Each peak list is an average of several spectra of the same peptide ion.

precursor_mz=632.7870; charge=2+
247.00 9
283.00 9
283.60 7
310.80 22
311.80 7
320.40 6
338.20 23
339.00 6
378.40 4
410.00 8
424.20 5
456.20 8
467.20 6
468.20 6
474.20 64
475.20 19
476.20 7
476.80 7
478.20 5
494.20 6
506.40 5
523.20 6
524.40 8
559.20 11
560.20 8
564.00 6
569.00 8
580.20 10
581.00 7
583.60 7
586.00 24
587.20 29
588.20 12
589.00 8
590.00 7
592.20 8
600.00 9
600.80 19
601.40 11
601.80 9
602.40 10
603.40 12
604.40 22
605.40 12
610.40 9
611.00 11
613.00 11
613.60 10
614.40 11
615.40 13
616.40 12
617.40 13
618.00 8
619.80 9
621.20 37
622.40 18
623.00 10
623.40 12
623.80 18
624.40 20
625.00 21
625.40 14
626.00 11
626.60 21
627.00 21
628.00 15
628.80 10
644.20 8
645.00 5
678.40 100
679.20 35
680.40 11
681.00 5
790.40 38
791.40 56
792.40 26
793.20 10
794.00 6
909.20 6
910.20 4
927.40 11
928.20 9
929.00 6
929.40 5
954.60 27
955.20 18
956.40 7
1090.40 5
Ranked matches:
* M(ox)YYLGPGEYR (prob. 0.99)
Share of listed intensity explained: 39%
Bond coverage: 8 of 9
Order taken from the database: M1-Y2
Assigned peaks:
  678.40 y6
  474.20 b3
  791.40 y7
  621.20 y5
  587.20 b4
  954.60 y8
  792.40 y7 M+1
  338.20 y2
  475.20 b3 M+1
  623.80 precursor-H2O++
  588.20 b4 M+1
  559.20 a4 or y9++
  927.40 b8
  283.00 a2
  524.40 y4
  644.20 b5
  456.20 b3-H2O
  467.20 y3
  1090.40 b9

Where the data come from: Material from Danio rerio was analysed. The method of fragmentation was CID. MS2 resolution: low (0.5 m/z tolerance).